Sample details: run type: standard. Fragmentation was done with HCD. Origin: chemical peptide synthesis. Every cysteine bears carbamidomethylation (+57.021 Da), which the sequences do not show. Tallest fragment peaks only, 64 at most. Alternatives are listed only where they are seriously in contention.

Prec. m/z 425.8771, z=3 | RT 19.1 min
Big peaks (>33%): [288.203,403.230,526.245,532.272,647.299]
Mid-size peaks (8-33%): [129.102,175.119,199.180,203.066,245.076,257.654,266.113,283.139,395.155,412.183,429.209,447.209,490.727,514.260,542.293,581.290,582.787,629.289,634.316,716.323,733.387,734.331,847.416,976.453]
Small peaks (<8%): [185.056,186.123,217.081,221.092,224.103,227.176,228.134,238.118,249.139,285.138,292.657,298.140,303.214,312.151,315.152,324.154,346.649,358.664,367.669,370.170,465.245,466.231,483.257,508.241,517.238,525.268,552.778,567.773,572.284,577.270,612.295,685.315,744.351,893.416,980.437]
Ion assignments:
| m/z | ion |
|---|---|
| 175.119 | y1 |
| 288.203 | y2 |
| 403.230 | y3 |
| 532.272 | y4 |
| 647.299 | y5 |
| 324.154 | y5++ |
| 734.331 | y6 |
| 367.669 | y6++ |
| 847.416 | y7 |
| 976.453 | y8 |
| 552.778 | y9++ |
| 581.290 | y10++ |
| 429.209 | b4 |
| 542.293 | b5 |
| 744.351 | b7 |
| 514.260 | y4-H2O |
| 629.289 | y5-H2O |
| 315.152 | y5-H2O++ |
| 716.323 | y6-H2O |
| 358.664 | y6-H2O++ |
| 572.284 | y10-H2O++ |
| 283.139 | b3-NH3 |
| 412.183 | b4-NH3 |
| 525.268 | b5-NH3 |
| 612.295 | b6-NH3 |
| 185.056 | int SD-H2O |
| 186.123 | int GK |
| 203.066 | int SD |
| 217.081 | int DE-CO |
| 245.076 | int DE |
Peptide matches:
1. NGKELSDEDIR | 0.99
Modified residues: none
Chemical formula: C51H86N16O22
Theoretical neutral mass: 1274.6103 Da
Order not shown by the fragments: none